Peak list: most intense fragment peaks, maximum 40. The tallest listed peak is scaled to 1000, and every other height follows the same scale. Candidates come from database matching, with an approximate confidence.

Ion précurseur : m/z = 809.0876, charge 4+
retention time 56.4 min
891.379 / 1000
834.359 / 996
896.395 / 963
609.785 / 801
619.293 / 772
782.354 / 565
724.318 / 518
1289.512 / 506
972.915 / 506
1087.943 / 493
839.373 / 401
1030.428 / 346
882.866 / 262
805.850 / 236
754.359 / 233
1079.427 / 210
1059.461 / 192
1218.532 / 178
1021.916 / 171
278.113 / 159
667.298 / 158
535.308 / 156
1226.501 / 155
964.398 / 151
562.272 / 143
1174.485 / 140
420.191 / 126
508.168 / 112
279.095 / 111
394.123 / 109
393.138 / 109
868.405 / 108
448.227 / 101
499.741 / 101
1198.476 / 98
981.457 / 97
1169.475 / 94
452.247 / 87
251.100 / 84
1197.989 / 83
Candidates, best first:
- RGAYGGGYGGYDDYNGYNDGYGFGSDRFGR, firm
Mods: none | Cleavages seen: 17 of 29 | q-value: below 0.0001 | Taxon: Homo sapiens | Neutral mass: 3232.321 Da | Order not shown by the fragments: R1-Y4, G20-Y21, G22-D26, R27-R30
Fragment assignments:
- y16 2+, 891.38
- y15 2+, 834.36
- b10, 896.40
- y11 2+, 609.79
- b7, 619.29
- b8, 782.35
- y13 2+, 724.32
- b13, 1289.51
- y17 2+, 972.92
- y19 2+, 1087.94
- b9, 839.37
- y18 2+, 1030.43
- y16-NH3 2+, 882.87
- y14 2+, 805.85
- a8, 754.36
- y19-NH3 2+, 1079.43
- b11, 1059.46
- y18-NH3 2+, 1021.92
- YN internal, 278.11
- y12 2+, 667.30
- y4, 535.31
- y22 2+, 1226.50
- y17-NH3 2+, 964.40
- b6, 562.27
- b12, 1174.49
- b9 2+, 420.19
- DDYN internal, 508.17
- YD internal, 279.10
- YDD internal, 394.12
- DYN internal, 393.14
- a10, 868.41
- b4, 448.23
- y9 2+, 499.74
- y9-NH3, 981.46
- y20 2+, 1169.48
- YD-CO internal, 251.10
- y21 2+, 1197.99

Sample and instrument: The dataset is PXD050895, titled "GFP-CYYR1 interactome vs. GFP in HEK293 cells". Derived from Homo sapiens. Sample details: strain: HEK293; material: cell lysate; extract: GFP-Trap affinity pull-down. Peptides were produced with trypsin as the protease. Run on Q Exactive HF-X, fragmented with HCD.